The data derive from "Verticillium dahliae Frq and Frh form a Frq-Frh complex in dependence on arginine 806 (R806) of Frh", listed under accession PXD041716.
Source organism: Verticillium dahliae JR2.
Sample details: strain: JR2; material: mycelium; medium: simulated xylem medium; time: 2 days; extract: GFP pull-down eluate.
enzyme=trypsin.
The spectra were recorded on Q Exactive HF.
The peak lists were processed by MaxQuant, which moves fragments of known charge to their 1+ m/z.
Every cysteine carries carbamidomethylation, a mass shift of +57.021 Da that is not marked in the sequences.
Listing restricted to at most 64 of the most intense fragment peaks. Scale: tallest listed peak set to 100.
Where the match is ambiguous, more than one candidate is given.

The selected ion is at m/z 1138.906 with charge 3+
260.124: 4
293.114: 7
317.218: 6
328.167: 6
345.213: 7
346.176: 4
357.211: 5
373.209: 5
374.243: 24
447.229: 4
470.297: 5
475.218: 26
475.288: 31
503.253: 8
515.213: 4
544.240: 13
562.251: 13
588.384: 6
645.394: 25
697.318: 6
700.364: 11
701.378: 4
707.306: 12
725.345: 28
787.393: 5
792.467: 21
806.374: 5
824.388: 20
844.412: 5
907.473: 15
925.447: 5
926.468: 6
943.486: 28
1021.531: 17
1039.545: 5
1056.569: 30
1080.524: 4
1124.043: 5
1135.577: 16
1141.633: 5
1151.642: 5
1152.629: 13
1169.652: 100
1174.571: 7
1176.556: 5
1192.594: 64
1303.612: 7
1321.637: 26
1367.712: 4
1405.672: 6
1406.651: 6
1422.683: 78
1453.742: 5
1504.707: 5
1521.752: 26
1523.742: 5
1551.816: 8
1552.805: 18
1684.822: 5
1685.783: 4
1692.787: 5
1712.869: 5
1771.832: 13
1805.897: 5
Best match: TKQENVSGVLLPTFESYVTEGNNDFGLTGLGK
Confidence: firm
Monoisotopic mass: 3413.6991 Da | Bond coverage: 19 of 31 | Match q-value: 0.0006 | From protein: V-type proton ATPase subunit D (BJF96_g8596, A0A2J8DRB0) | Location: 98-129 | Species: Verticillium dahliae | Neutral mass: 3413.696 Da | Residues the ladder does not order: T1-V6, P12-E15, N23-D24, G26-L27, L30-K32
Fragment matches: {"1169.652": "b11", "1422.683": "y14", "1192.594": "y12", "475.288": "y5", "1056.569": "b10", "943.486": "b9", "475.218": "int(PTFE)", "1321.637": "y13", "1521.752": "y15", "645.394": "y7", "374.243": "y4", "792.467": "y8", "1021.531": "y10", "1135.577": "y11", "1152.629": "b11-NH3", "562.251": "int(PTFES)", "1771.832": "y17", "700.364": "b6", "1174.571": "y12-H2O", "1303.612": "y13-H2O", "317.218": "y3", "926.468": "b9-NH3", "328.167": "int(PTF-H2O)", "1405.672": "y14-NH3", "357.211": "y4-NH3", "844.412": "b8", "1712.869": "b16-H2O", "1039.545": "b10-NH3", "787.393": "b7", "1151.642": "b11-H2O", "1684.822": "y16", "346.176": "int(PTF)"}